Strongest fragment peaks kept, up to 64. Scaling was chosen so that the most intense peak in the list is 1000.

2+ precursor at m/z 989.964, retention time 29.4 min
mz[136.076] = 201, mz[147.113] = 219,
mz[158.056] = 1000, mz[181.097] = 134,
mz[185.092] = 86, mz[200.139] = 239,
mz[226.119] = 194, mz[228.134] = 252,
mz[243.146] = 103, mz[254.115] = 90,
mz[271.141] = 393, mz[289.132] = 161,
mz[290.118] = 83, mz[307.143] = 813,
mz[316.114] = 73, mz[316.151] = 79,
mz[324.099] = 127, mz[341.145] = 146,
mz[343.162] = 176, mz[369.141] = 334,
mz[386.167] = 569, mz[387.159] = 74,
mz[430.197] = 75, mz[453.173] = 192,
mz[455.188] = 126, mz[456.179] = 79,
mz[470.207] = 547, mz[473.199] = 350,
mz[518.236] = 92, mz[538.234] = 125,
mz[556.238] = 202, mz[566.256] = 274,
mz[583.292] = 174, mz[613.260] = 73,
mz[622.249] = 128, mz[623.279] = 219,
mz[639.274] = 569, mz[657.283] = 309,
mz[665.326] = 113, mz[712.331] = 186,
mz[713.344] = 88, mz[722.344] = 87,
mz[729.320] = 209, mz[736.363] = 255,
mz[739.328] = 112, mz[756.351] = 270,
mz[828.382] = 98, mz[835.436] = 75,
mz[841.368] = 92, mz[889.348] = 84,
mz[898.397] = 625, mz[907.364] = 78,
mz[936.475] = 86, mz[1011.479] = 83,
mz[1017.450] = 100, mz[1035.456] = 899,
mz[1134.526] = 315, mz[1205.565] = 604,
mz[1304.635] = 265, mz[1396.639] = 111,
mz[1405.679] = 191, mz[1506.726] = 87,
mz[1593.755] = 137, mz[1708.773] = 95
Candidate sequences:
* [+43.0058]-NLDSTTVAVHGEEIYC[+57.0215]K (secure)
Chemical formula: C83H131N23O31S
Calculated mass: 1977.9102 Da
Explained intensity: 71%
Backbone bonds with an ion: 15 of 16
Protein's organism: Homo sapiens
Neutral mass: 1977.913 Da
Residues the ladder does not order: G11-E12
Fragment matches: 136.076 imm. Y, 147.113 y1+, 158.056 b1+, 243.146 a2+, 254.115 b2-NH3+, 271.141 b2+, 289.132 y2-H2O+, 290.118 y2-NH3+, 307.143 y2+, 316.114 internal GEE, 316.151 internal LDS, 324.099 internal YC[+57.0215], 369.141 b3-NH3+, 386.167 b3+, 453.173 internal HGEE, 455.188 b4-H2O+, 470.207 y3+, 473.199 b4+, 518.236 y8++, 556.238 b5-H2O+, 583.292 y4+, 657.283 b6-H2O+, 712.331 y5+, 756.351 b7-H2O+, 828.382 b8-NH3+, 898.397 y7+, 1017.450 y8-H2O+, 1035.456 y8+, 1134.526 y9+, 1205.565 y10+, 1304.635 y11+, 1396.639 b13+, 1405.679 y12+, 1506.726 y13+, 1593.755 y14+, 1708.773 y15+

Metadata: Organism of origin: Homo sapiens. Conditions of this sample: material: lung tissue; clinical group: adjacent non-tumor lung; method: label-free LC-MS/MS, Q Exactive, basic reversed-phase fractionation; fraction: bRPLC fraction 06. Cleavage enzyme: trypsin. Dissociation method: HCD.